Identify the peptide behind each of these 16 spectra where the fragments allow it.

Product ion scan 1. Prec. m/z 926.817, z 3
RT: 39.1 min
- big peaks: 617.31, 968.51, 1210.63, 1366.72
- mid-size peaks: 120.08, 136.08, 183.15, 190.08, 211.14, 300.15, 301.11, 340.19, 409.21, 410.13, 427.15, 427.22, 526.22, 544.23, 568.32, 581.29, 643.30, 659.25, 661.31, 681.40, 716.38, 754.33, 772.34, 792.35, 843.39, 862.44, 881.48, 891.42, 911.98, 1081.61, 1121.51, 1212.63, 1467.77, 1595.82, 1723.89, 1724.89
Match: N(+0.98)GQGSVDIAIVGAGATGVELSAELHNAVK - 98%
Formula: C118H196N34O43
Protein's organism: Vibrio cholerae
Fragment ions:
300.15: internal DIA
301.11: b3
427.15: b5-H2O
526.22: b6-H2O
544.23: b6
568.32: y5
659.25: b7
681.40: y6
754.33: b8-H2O
772.34: b8
843.39: b9
862.44: y18++
881.48: y8
911.98: y19++
968.51: y9
1081.61: y10
1210.63: y11
1366.72: y13
1467.77: y14
1595.82: y16
1723.89: y18
1724.89: y18 iso1

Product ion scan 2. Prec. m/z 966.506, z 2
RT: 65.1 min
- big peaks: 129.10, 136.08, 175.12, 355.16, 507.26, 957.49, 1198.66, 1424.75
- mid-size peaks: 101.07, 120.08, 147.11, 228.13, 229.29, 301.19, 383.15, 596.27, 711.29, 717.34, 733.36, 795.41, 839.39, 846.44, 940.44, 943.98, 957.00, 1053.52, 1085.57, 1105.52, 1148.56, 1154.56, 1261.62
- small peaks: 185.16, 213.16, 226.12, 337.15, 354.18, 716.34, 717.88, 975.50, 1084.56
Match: VIEQTVREELPEGFQR picked at isotope +2 - 90%
Formula: C84H136N24O28
Protein's organism: Vibrio cholerae
Fragment ions:
101.07: Q immonium
120.08: F immonium
175.12: y1
185.16: a2
213.16: b2
507.26: y4
716.34: y6-NH3
717.34: y6-NH3 iso1
733.36: y6
846.44: y7
957.00: precursor-NH3++
957.49: y8-H2O
1084.56: b9
1085.57: b9 iso1

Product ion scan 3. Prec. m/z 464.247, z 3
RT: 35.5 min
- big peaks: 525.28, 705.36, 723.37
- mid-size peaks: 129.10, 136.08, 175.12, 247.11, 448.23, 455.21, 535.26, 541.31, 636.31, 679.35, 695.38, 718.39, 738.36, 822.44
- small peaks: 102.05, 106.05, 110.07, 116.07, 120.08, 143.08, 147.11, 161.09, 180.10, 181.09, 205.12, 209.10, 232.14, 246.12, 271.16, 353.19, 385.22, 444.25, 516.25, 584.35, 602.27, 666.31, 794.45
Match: QNHAPAIDPTAPR picked at isotope +3 - 40%
Fragment ions:
110.07: H immonium
175.12: y1
271.16: y5++
385.22: y7++
444.25: y4
541.31: y5
602.27: b6-NH3
822.44: y8-H2O

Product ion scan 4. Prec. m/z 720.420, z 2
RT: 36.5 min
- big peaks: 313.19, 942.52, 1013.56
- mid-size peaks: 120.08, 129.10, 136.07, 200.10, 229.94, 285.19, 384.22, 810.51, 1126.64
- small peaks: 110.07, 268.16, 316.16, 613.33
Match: AGALIAPISIVEER picked at isotope +1 - 90%
Formula: C64H111N17O20
Protein's organism: Vibrio cholerae
Fragment ions:
200.10: b3
285.19: a4
313.19: b4
942.52: y8
1013.56: y9
1126.64: y10

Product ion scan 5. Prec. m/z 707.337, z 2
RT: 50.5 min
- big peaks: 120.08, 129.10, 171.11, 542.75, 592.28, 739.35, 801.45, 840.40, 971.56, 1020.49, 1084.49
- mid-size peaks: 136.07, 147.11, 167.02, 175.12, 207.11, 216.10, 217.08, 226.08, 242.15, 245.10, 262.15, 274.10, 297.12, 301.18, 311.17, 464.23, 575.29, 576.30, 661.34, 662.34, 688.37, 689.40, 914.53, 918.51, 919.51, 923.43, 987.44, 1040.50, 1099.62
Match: IGASPM(+15.99)TFGAAMSR picked at isotope +1 - 99%
Formula: C59H97N17O19S2
Protein's organism: Vibrio cholerae
Fragment ions:
120.08: F immonium
171.11: b2
175.12: y1
216.10: internal GAS
242.15: b3
245.10: internal PM(+15.99)
262.15: y2
311.17: b4-H2O
464.23: y4
542.75: y10++
592.28: y6
739.35: y7
840.40: y8
923.43: y9-CH4SO
987.44: y9
1020.49: y10-CH4SO
1084.49: y10

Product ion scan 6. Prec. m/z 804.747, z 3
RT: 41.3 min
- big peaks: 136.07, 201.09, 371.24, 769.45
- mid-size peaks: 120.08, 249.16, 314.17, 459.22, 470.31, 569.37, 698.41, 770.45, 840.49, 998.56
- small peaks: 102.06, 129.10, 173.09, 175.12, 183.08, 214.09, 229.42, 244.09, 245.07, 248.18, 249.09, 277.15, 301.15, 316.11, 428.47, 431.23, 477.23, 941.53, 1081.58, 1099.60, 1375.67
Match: EALYLADEIFM(+15.99)TGTAAEVVPVR picked at isotope +1 - 99%
Formula: C108H171N25O35S
Protein's organism: Vibrio cholerae
Fragment ions:
102.06: a1
120.08: F immonium
136.07: Y immonium
173.09: a2
175.12: y1
183.08: b2-H2O
201.09: b2
245.07: internal DE
249.09: internal M(+15.99)T
249.16: internal LY-CO
277.15: internal LY
314.17: b3
316.11: internal ADE
371.24: y3
459.22: b4-H2O
470.31: y4
477.23: b4
569.37: y5
698.41: y6
769.45: y7
840.49: y8
941.53: y9
998.56: y10
1099.60: y11

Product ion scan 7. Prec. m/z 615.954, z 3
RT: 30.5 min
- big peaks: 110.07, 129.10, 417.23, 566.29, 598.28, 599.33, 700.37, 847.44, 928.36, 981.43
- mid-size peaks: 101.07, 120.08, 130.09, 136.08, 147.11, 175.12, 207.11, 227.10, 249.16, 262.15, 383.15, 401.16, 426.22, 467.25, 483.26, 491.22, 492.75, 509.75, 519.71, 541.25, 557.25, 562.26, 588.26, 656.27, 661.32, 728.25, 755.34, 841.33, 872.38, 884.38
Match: LYKEDGSAPEVDDHNR picked at isotope +1 - 90%
Formula: C77H117N23O30
Protein's organism: Vibrio cholerae
Fragment ions:
110.07: H immonium
136.08: Y immonium
175.12: y1
249.16: a2
426.22: y3
491.22: y8++
541.25: y4
656.27: y5
755.34: y6
884.38: y7
981.43: y8

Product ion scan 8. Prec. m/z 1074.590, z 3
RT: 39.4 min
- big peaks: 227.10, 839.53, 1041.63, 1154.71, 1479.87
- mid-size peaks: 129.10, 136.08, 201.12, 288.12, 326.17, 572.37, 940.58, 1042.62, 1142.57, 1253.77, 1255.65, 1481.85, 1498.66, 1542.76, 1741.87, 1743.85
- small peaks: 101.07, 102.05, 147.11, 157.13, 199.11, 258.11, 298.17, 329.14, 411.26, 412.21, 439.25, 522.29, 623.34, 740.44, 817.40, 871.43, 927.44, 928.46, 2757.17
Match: AISATVVHTDFISAEQAPEVLTTPAVLQALK picked at isotope +1 - 90%
Formula: C145H238N36O46
Protein's organism: Vibrio cholerae
Fragment ions:
101.07: Q immonium
102.05: E immonium
129.10: y1-H2O
147.11: y1
157.13: a2
199.11: internal TP
201.12: internal IS
227.10: internal PE
258.11: internal EQ
288.12: internal SAE
326.17: internal PEV
329.14: internal AEQ
439.25: internal PEVL
572.37: y5
740.44: y14++
839.53: y8
871.43: b17++
940.58: y9
1041.63: y10
1142.57: b11
1154.71: y11
1253.77: y12
1255.65: b12
1479.87: y14
1542.76: b15
1741.87: b17

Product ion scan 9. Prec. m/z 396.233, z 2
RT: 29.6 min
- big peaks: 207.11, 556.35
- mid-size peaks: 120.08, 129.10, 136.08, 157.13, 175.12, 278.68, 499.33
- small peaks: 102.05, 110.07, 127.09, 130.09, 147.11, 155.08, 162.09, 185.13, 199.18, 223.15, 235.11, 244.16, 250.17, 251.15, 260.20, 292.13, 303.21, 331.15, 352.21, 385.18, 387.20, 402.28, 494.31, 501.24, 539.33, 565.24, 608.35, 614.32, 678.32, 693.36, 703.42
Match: SFGPVKR picked at isotope +1 - 99%
Formula: C36H59N11O9
Protein's organism: Vibrio cholerae
Fragment ions:
120.08: F immonium
127.09: internal GP-CO
155.08: internal GP
175.12: y1
207.11: a2
235.11: b2
250.17: y4++
278.68: y5++
292.13: b3
303.21: y2
352.21: y6++
402.28: y3
499.33: y4
539.33: y5-NH3
556.35: y5
703.42: y6

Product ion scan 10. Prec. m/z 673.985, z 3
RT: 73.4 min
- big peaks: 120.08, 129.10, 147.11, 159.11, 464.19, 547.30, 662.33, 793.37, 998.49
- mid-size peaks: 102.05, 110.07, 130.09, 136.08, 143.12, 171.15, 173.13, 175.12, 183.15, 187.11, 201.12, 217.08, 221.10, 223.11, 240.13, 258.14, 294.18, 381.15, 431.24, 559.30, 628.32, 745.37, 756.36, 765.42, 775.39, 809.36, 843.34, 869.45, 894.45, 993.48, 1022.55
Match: VVGDHMGM(+15.99)LATVMN(+0.98)GLAMR - 50%; VVGDHM(+15.99)GMLATVMN(+0.98)GLAMR - 30%; VVGDH(+15.99)MGMLATVMN(+0.98)GLAMR - 10%
The fragments leave the site open.
Protein's organism: Vibrio cholerae
Fragment ions for the leading candidate:
110.07: H immonium
171.15: a2
175.12: y1
547.30: y5
662.33: y6
793.37: y7
843.34: b8
993.48: y9

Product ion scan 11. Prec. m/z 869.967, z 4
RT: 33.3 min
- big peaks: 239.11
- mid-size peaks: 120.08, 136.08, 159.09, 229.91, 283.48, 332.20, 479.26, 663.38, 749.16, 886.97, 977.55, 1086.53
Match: KHQKPVPAM(+15.99)GVQGGIVEQEAAIDVSNIAIFNAK picked at isotope +1 - 40%; KH(+15.99)QKPVPAMGVQGGIVEQEAAIDVSNIAIFNAK picked at isotope +1 - 15%
The fragments leave the site open.
Fragment ions for the leading candidate:
120.08: F immonium
332.20: y3
479.26: y4
663.38: y6
886.97: b17++
977.55: y9

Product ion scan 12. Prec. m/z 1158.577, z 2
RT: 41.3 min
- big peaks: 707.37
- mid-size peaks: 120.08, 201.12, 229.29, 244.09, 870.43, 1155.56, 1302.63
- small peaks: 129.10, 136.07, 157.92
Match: ISLDQEVDIFVDAYPQTSFK picked at isotope +1 - 90%
Formula: C106H159N23O35
Protein's organism: Vibrio cholerae
Fragment ions:
120.08: F immonium
129.10: y1-H2O
136.07: Y immonium
201.12: b2
244.09: internal DQ
707.37: y6
870.43: y7
1155.56: y10
1302.63: y11

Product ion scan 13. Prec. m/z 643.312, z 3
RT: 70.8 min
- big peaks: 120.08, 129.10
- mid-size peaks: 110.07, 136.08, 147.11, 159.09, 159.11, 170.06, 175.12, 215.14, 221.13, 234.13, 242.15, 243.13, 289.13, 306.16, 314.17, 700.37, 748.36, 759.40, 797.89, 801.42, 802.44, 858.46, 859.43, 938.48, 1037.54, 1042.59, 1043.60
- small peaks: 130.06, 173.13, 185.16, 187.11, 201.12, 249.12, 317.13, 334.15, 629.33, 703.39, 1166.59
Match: WFVDDVEVHTAQTQPR - 99%
Formula: C86H126N24O27
Specificity: one end was not made by the enzyme
Fragment ions:
110.07: H immonium
120.08: F immonium
159.09: W immonium
175.12: y1
306.16: a2
334.15: b2
629.33: y5
700.37: y6
748.36: y13++
797.89: y14++
801.42: y7
938.48: y8
1037.54: y9
1166.59: y10

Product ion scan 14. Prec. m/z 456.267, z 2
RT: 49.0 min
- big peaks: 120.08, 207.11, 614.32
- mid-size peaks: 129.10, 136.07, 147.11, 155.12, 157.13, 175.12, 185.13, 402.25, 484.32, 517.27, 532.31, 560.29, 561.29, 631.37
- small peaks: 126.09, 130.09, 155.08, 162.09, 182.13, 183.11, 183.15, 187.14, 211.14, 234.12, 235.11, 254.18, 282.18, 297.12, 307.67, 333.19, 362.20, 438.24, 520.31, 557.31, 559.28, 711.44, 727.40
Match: AIIPN(+0.98)GGIR - 99%
Formula: C40H70N12O12
Protein's organism: Vibrio cholerae
Fragment ions:
157.13: a2
175.12: y1
185.13: b2
307.67: y6++
402.25: y4
517.27: y5
614.32: y6
727.40: y7

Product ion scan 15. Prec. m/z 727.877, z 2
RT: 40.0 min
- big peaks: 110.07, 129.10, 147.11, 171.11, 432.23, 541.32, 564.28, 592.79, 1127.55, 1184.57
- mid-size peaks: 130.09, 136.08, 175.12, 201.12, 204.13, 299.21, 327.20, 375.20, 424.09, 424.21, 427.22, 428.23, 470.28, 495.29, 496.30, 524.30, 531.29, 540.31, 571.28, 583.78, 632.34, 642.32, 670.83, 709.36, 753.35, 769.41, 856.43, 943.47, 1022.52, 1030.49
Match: IGVGPSSSHTVGPMK picked at isotope +1 - 99%
Formula: C62H104N18O20S
Protein's organism: Vibrio cholerae
Fragment ions:
110.07: H immonium
129.10: y1-H2O
130.09: y1-NH3
147.11: y1
171.11: b2
201.12: internal TV
299.21: a4
327.20: b4
375.20: y3
432.23: y4
531.29: y5
564.28: y11++
583.78: y12-H2O++
592.79: y12++
632.34: y6
642.32: y13++
670.83: y14++
769.41: y7
856.43: y8
943.47: y9
1022.52: b11
1030.49: y10
1127.55: y11
1184.57: y12

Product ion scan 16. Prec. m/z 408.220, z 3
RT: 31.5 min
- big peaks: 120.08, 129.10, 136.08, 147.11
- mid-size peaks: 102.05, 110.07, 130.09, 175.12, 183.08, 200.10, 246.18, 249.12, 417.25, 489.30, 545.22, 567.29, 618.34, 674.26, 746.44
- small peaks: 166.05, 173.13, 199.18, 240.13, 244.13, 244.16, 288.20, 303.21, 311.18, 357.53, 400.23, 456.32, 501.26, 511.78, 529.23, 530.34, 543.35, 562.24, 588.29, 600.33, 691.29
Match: AQFEKESGVVK picked at isotope +1 - 99%
Formula: C54H88N14O18
Protein's organism: Vibrio cholerae
Fragment ions:
102.05: E immonium
120.08: F immonium
129.10: y1-H2O
130.09: y1-NH3
147.11: y1
173.13: y3++
183.08: b2-NH3
200.10: b2
244.13: internal SGV
246.18: y2
489.30: y5
511.78: y9++
567.29: y10-NH3++
600.33: y6-H2O
618.34: y6
746.44: y7

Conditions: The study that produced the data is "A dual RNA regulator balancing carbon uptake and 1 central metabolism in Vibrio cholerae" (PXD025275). The sample was taken from Vibrio cholerae O1 biovar El Tor str. N16961. Experimental condition: material: cell lysate immunoprecipitate; genotype: wild type with SPA-tagged vcdP over-expression plasmid; treatment: anti-FLAG pull-down; medium: LB; time: mid-log phase. enzyme=trypsin. The instrument was Q Exactive Plus, and the fragmentation method was HCD.